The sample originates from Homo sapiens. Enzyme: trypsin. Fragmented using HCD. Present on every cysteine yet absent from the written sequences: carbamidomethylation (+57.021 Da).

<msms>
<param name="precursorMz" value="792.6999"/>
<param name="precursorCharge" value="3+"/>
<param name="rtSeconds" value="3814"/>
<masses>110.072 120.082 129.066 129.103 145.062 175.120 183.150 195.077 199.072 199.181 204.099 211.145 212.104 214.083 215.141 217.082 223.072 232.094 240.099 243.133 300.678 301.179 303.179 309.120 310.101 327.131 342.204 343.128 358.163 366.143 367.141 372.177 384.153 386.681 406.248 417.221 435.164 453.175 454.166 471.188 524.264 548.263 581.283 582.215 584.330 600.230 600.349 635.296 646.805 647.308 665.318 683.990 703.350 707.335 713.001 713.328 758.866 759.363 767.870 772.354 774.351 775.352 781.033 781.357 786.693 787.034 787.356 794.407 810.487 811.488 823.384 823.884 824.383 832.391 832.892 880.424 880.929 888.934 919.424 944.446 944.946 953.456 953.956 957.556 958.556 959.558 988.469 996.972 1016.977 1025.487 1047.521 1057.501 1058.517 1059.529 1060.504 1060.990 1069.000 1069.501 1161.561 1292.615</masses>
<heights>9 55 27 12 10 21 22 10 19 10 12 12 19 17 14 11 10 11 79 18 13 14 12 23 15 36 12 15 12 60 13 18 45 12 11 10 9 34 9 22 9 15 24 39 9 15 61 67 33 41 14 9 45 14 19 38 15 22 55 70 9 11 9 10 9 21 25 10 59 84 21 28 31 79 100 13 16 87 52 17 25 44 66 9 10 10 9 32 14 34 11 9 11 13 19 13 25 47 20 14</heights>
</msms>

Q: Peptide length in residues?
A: Its length is 20 residues.

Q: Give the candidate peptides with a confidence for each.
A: [Gln->pyro-Glu]-QQSGSELEELMNKFHSMNQR (almost certain)

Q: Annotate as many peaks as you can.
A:
ion	m/z
y(1)	175.120
y(2)	303.179
y(3)	417.221
y(4)	548.263
y(5)	635.296
y(6)	772.354
y(6) 2+	386.681
y(7)	919.424
y(8)	1047.521
y(8) 2+	524.264
y(9)	1161.561
y(9) 2+	581.283
y(10)	1292.615
y(10) 2+	646.805
y(11) 2+	703.350
y(12) 2+	767.870
y(13) 2+	832.391
y(14) 2+	888.934
y(15) 2+	953.456
y(16) 2+	996.972
y(17) 2+	1025.487
y(17) 3+	683.990
y(18) 2+	1069.000
y(18) 3+	713.001
b(2)	240.099
b(3)	327.131
b(4)	384.153
b(5)	471.188
b(6)	600.230
y(12)-H2O 2+	758.866
y(12)-NH3 2+	759.363
y(13)-H2O 2+	823.384
y(13)-NH3 2+	823.884
y(14)-NH3 2+	880.424
y(15)-H2O 2+	944.446
y(15)-NH3 2+	944.946
y(17)-NH3 2+	1016.977
b(2)-NH3	223.072
b(3)-H2O	309.120
b(3)-NH3	310.101
b(4)-H2O	366.143
b(5)-H2O	453.175
b(6)-H2O	582.215
a(2)	212.104
precursor-H2O 3+	786.693
internal SG	145.062
internal SE-H2O	199.072
internal SGS-H2O	214.083
internal EL-CO	215.141
internal SE	217.082
internal SGS	232.094
internal EL	243.133
internal ELE	372.177
immonium H	110.072
immonium F	120.082
y(10) 2+ iso1	647.308
precursor-H2O 3+ iso1	787.034
y(13)-NH3 2+ iso1	824.383
y(13) 2+ iso1	832.892
y(14)-NH3 2+ iso1	880.929
y(15) 2+ iso1	953.956
y(18) 2+ iso1	1069.501